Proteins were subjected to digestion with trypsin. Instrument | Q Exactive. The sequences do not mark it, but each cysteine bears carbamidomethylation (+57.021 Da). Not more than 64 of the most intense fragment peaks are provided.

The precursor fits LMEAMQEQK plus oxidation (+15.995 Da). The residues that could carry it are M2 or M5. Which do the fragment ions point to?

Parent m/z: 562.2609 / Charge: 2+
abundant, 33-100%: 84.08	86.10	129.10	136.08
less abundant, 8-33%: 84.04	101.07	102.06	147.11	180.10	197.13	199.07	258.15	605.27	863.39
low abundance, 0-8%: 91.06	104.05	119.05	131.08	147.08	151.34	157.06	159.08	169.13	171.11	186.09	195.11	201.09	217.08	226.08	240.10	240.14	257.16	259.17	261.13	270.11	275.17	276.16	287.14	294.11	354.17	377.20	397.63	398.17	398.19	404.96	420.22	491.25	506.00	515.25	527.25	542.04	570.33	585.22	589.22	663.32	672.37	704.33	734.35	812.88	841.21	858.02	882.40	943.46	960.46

The signal assigned to y5 at 663.32, y6 at 734.35 and y7 at 863.39 is compatible with M2 and not with M5. The modification is on M2: LM(+15.99)EAMQEQK.

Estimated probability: 99%
Peak assignments: 84.04 imm(E-H2O); 84.08 imm(K-NH3); 86.10 imm(L/I); 101.07 imm(Q); 102.06 imm(E); 104.05 imm(M); 129.10 y1-H2O; 147.11 y1; 197.13 b2-CH4SO; 257.16 y2-H2O; 258.15 y2-NH3; 261.13 b2; 275.17 y2; 515.25 y4-NH3; 663.32 y5; 734.35 y6; 863.39 y7